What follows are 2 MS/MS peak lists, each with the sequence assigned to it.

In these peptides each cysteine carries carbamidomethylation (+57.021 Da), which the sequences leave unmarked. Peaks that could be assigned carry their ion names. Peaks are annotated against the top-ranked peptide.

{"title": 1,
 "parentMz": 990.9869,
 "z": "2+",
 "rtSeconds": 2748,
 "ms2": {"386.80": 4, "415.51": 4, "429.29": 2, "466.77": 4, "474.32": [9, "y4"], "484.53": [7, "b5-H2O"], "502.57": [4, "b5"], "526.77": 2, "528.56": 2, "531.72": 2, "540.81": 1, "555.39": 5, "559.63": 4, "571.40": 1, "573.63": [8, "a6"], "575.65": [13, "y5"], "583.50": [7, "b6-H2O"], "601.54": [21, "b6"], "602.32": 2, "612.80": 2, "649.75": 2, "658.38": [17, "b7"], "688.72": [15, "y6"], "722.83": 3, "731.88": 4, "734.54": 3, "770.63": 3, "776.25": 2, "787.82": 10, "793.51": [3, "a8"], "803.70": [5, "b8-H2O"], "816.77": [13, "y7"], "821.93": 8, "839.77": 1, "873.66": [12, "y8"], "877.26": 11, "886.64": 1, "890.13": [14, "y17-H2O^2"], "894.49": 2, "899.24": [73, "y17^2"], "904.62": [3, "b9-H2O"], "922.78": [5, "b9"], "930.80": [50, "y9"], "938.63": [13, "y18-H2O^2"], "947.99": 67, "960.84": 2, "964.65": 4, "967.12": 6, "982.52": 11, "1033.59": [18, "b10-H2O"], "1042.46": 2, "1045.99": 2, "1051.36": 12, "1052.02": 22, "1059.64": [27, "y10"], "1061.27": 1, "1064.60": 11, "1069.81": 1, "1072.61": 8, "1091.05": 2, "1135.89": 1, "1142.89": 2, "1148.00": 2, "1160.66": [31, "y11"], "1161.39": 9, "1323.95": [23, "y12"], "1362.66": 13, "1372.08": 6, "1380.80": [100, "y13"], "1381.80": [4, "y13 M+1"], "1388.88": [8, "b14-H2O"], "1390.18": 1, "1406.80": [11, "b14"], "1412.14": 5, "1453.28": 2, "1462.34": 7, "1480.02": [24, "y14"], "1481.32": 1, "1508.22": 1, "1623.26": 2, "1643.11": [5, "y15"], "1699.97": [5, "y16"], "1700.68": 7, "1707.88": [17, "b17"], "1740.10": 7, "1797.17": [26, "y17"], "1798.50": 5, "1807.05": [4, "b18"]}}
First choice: SPPGYVGYTEGGQLTEAVR
Reliability: 99%
Next best: none in contention
Bonds covered: 16 of 18
Cleavage: one end was not made by the enzyme

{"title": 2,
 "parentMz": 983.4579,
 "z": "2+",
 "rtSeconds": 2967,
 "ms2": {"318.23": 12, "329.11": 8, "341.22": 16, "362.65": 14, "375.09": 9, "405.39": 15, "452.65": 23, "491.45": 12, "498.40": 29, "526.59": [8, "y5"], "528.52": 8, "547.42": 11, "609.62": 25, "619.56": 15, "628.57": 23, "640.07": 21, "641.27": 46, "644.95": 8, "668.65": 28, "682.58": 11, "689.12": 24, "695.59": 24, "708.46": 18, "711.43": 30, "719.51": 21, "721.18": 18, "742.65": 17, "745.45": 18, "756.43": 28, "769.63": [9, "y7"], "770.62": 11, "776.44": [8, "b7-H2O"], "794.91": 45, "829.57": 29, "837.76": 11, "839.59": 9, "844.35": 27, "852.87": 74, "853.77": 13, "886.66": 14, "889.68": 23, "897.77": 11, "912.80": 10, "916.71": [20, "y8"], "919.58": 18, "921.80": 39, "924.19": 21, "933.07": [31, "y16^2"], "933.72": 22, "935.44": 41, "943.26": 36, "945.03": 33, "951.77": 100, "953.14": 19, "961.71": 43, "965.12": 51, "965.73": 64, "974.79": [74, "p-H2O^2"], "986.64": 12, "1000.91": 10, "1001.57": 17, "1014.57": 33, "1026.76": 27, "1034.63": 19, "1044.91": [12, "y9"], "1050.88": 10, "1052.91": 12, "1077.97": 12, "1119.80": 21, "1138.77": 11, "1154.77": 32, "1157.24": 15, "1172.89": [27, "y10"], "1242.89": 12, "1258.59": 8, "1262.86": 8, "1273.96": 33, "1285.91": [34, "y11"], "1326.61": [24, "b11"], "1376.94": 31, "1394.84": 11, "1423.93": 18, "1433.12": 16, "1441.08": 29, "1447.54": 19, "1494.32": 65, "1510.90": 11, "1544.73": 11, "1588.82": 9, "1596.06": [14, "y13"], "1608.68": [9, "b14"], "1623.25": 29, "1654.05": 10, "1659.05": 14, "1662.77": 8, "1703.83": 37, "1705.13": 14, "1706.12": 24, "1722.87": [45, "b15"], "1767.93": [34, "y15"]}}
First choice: TPN[Deamidated]GYM[Oxidation]LQQFENPANPK
Reliability: 90%
Next best: none in contention
Bonds covered: 12 of 16

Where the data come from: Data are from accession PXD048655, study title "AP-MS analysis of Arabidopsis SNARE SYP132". The sample analysed here came from Arabidopsis thaliana. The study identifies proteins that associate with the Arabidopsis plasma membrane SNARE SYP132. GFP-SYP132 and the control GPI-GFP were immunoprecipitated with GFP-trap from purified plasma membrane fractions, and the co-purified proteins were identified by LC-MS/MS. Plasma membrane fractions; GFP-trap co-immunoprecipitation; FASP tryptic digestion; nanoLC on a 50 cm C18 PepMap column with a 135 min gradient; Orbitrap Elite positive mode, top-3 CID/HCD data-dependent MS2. The protein sample was treated with trypsin for digestion. Mass spectrometer LTQ Orbitrap Elite, fragmentation CID. Fragment tolerance: 0.5 m/z.